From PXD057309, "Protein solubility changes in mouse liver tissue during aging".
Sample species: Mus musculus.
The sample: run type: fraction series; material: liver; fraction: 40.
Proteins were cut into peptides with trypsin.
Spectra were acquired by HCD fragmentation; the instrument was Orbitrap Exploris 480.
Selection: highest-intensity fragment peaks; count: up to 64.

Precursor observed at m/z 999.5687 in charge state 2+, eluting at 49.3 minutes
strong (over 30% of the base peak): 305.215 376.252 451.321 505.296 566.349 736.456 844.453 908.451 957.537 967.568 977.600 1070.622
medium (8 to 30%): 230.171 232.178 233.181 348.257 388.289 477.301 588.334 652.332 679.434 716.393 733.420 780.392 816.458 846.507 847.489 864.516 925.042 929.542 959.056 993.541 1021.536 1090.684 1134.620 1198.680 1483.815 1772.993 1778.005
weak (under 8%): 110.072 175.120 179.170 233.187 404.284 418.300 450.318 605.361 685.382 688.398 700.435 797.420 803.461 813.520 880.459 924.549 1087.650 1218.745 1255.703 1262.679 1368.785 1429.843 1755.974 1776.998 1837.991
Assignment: (+304.21)-AEM(+15.99)QQILQGLDK(+304.21) (confident, 99%)
Precursor error: +5.8 ppm
Intensity explained: 77%
Backbone bonds with an ion: 11 of 11
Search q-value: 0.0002
Order not fixed by the main ion series: none
Identified fragments: 451.321 y1; 844.453 b5-CH4SO; 736.456 y4; 967.568 precursor-CH4SO++; 977.600 y6; 957.537 b6-CH4SO; 505.296 b2; 376.252 b1; 566.349 y2; 908.451 b5; 305.215 intact tag; 1070.622 b7-CH4SO; 864.516 y5; 716.393 b4-CH4SO; 1021.536 b6; 847.489 y5-NH3; 1198.680 b8-CH4SO; 1090.684 y7; 588.334 b3-CH4SO; 679.434 y3; 348.257 a1; 780.392 b4; 1134.620 b7; 477.301 a2; 1483.815 b11-CH4SO; 652.332 b3; 993.541 a6; 846.507 y5-H2O; 1255.703 b9-CH4SO; 1218.745 y8; 880.459 a5; 1429.843 y10-CH4SO; 1262.679 b8; 1368.785 b10-CH4SO